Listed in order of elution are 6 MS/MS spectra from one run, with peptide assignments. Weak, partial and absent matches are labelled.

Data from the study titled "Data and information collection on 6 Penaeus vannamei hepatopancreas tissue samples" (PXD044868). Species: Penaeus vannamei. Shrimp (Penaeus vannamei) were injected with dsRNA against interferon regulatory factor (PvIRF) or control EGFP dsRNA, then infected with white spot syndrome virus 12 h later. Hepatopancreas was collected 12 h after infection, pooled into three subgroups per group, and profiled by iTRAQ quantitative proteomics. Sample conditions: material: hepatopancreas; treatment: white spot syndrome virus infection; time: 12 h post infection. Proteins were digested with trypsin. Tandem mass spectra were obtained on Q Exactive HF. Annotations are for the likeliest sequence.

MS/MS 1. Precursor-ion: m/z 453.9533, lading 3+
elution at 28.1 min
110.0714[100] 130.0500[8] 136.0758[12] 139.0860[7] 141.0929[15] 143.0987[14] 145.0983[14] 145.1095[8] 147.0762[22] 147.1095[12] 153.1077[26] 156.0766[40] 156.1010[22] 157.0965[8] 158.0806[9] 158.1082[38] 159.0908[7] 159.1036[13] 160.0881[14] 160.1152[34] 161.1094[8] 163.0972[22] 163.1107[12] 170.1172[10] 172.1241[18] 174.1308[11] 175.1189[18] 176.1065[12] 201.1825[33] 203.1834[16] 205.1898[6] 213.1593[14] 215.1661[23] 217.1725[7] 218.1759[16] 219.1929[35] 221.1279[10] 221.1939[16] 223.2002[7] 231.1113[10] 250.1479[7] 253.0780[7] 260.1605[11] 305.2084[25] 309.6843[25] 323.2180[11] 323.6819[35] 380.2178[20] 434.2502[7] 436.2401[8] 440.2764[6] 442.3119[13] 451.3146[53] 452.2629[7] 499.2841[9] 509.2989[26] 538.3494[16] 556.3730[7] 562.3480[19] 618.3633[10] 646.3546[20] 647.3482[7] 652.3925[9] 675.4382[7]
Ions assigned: none made
Likeliest peptide: none found

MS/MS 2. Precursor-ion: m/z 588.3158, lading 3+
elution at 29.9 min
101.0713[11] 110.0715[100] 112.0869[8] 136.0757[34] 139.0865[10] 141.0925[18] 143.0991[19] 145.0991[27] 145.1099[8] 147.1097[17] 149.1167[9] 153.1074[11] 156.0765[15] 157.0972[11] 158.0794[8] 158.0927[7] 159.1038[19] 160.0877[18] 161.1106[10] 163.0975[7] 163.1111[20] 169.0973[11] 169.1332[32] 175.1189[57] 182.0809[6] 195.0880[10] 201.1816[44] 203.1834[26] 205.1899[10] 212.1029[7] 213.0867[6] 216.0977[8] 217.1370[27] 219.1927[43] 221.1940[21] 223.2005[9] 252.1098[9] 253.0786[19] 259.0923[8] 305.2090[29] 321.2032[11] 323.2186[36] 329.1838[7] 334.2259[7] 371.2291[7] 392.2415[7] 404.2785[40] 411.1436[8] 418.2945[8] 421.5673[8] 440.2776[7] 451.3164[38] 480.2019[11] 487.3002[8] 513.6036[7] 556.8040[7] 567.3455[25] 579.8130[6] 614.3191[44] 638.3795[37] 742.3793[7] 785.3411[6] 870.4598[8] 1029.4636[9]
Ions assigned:
175.1189 → y1
614.3191 → y5
404.2785 → b1
638.3795 → b3
136.0757 → Imm-Y
305.2090 → tag ion
567.3455 → b2
101.0713 → Imm-Q
870.4598 → y7
112.0869 → Imm-R-NH3
158.0927 → y1-NH3
742.3793 → y6
Likeliest peptide: (itraq8)-VYAPASQQPNLDR, 0.90
Precursor error: -3.4 ppm | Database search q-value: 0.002 | Protein's organism: Penaeus vannamei

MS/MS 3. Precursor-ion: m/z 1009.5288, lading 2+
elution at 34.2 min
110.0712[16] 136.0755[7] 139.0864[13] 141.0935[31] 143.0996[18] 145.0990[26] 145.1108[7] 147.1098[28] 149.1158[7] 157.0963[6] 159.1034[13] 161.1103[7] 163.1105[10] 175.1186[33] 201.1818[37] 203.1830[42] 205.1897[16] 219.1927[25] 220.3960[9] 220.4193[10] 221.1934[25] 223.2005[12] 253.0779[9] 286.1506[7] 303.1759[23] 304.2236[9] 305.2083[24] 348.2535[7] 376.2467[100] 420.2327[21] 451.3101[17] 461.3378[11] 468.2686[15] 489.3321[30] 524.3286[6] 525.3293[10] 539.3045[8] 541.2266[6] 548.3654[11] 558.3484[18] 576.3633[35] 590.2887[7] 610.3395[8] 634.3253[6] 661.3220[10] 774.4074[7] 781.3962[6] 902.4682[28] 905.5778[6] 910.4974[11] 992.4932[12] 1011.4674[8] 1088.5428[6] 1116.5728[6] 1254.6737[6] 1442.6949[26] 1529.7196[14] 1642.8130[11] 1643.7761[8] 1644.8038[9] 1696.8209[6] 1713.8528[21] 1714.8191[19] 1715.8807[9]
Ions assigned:
376.2467 → b1
576.3633 → b3
175.1186 → y1
489.3321 → b2
902.4682 → y8
1442.6949 → y13
303.1759 → y2
558.3484 → b3-H2O
1529.7196 → y14
1642.8130 → y15
548.3654 → a3
461.3378 → a2
661.3220 → y6
1715.8807 → b14
774.4074 → y7
286.1506 → y2-NH3
348.2535 → a1
590.2887 → y5
541.2266 → internal PEQAD
1116.5728 → b8
1088.5428 → y10
Likeliest peptide: (itraq8)-ALSPEQADQLAASEQR, 0.99
Precursor error: +2.4 ppm | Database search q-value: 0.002 | Protein's organism: Penaeus vannamei

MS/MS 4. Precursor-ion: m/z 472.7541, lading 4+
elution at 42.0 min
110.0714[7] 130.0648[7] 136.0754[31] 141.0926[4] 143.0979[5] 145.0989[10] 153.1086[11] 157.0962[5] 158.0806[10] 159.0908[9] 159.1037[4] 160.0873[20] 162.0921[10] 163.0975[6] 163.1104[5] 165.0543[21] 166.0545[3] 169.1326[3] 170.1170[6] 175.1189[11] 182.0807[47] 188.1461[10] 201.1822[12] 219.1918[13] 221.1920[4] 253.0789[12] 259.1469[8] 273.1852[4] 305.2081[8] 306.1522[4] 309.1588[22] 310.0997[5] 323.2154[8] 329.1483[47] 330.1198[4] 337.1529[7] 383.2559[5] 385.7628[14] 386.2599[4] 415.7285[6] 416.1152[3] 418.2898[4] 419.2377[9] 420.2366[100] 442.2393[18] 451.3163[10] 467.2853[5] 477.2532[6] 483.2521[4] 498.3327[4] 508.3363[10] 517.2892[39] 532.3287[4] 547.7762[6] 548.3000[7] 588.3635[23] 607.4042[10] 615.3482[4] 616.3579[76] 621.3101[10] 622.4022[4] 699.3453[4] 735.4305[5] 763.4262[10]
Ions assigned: none made
Likeliest peptide: unidentified

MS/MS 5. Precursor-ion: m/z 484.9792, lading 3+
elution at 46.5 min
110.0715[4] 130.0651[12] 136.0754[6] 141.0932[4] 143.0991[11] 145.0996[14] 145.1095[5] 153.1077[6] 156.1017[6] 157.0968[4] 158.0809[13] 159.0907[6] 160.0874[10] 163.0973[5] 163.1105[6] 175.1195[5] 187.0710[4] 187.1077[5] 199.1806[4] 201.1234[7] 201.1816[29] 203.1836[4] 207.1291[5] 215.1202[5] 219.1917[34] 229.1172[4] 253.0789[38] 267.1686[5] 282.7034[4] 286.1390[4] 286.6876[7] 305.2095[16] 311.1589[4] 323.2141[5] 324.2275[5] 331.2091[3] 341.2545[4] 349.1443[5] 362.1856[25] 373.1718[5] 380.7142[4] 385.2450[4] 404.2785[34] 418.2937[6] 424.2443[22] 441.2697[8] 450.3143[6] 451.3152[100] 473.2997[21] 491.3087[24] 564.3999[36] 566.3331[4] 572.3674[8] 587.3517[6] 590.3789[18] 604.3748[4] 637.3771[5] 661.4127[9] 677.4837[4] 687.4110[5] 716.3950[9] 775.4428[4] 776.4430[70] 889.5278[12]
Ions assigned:
451.3152 → y1
776.4430 → b5
564.3999 → y2
404.2785 → b1
491.3087 → b2
473.2997 → b2-H2O
590.3789 → b3
305.2095 → tag ion
889.5278 → b6
661.4127 → b4
572.3674 → b3-H2O
201.1234 → internal DL-CO
187.1077 → internal SV
373.1718 → internal SVAD
282.7034 → y2²⁺
187.0710 → internal AD
229.1172 → internal DL
677.4837 → y3
286.1390 → internal VAD
Likeliest peptide: (itraq8)-VSVADLLK(itraq8), 0.95
Precursor error: -1.0 ppm | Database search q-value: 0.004 | Protein's organism: Penaeus vannamei

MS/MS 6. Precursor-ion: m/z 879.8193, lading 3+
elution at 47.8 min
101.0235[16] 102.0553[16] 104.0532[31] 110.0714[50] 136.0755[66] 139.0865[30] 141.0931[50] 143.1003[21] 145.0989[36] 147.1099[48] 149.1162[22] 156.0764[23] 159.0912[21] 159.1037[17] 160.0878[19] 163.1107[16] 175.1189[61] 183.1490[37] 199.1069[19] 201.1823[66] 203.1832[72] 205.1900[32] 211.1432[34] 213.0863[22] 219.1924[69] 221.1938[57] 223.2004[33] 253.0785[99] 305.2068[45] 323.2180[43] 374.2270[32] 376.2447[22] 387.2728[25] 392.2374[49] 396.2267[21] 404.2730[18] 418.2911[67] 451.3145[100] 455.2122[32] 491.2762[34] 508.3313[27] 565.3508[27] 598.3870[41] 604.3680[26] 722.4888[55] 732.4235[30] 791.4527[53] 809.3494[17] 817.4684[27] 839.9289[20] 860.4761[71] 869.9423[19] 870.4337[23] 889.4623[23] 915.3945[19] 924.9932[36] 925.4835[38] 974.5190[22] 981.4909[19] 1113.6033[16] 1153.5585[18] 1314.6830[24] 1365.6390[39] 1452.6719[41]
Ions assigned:
451.3145 → y1
860.4761 → b5
598.3870 → y2
491.2762 → b2
732.4235 → b4
604.3680 → b3
1314.6830 → b9
889.4623 → y13²⁺
376.2447 → b1
1113.6033 → y7
102.0553 → Imm-E
Likeliest peptide: (itraq8)-ADIQQPLEDPITGEEVFK(itraq8), 0.85
Precursor error: +7.7 ppm | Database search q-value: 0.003